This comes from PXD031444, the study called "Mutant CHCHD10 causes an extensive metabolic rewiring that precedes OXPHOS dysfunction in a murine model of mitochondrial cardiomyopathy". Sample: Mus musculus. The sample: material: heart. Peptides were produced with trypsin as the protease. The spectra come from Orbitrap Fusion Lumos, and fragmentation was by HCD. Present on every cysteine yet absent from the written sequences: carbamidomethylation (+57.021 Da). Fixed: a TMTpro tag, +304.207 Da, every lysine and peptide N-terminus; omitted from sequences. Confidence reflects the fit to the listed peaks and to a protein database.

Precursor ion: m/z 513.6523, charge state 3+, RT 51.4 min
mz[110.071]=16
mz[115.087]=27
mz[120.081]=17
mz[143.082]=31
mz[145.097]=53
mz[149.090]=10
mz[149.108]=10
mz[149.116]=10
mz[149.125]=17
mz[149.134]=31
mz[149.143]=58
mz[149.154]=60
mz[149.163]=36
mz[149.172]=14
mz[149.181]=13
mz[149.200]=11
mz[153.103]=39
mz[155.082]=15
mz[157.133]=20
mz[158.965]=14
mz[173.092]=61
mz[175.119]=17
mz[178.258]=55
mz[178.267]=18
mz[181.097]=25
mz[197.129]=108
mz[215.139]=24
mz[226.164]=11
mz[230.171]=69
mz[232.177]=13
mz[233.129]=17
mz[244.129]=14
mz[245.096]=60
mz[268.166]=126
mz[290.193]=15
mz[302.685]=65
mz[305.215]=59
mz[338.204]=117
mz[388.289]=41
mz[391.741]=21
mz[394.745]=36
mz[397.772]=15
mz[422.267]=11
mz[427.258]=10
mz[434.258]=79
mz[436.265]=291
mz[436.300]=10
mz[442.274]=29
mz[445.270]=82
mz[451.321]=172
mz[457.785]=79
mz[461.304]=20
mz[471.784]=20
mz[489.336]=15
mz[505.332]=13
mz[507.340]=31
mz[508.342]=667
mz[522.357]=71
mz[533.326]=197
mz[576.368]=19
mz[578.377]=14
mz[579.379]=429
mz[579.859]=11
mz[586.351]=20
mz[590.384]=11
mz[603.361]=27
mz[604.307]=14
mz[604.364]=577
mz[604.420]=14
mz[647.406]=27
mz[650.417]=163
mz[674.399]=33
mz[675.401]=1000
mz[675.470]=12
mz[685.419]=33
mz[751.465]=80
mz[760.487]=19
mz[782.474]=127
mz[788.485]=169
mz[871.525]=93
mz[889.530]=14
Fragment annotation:
| m/z | ion |
|---|---|
| 451.32 | y1 +K |
| 226.16 | y1²⁺ |
| 508.34 | y2 +G |
| 579.38 | y3 +A |
| 290.19 | y3²⁺ |
| 650.42 | y4 +A |
| 751.47 | y5 +T |
| 434.26 | b1 +E |
| 533.33 | b2 +V |
| 604.36 | b3 +A |
| 675.40 | b4 +A |
| 788.49 | b5 +L |
| 889.53 | b6 +T |
| 586.35 | b3-H2O |
| 871.53 | b6-H2O |
| 505.33 | a2 |
| 576.37 | a3 |
| 647.41 | a4 |
| 760.49 | a5 |
| 115.09 | internal-AA-CO |
| 143.08 | internal-AA |
| 145.10 | internal-TA-CO |
| 155.08 | internal-TA-H2O |
| 173.09 | internal-TA |
| 197.13 | internal-LT-H2O |
| 215.14 | internal-LT |
| 244.13 | internal-TAA |
| 305.22 | intact tag |
Possible sequences:
1. EVAALTAAGK	near certain
Mods: only the fixed ones | Theoretical neutral mass: 1537.9325 Da | Mass error: +1.7 ppm | Explained intensity: 67% | Backbone bonds with an ion: 9 of 9 | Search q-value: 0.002 | Protein: ATP synthase F(1) complex subunit gamma, mitochondrial (Atp5f1c, Q91VR2) | Protein positions: 117-126 | Organism: Mus musculus | Peptide ends: one end was not made by the enzyme | Order not shown by the fragments: none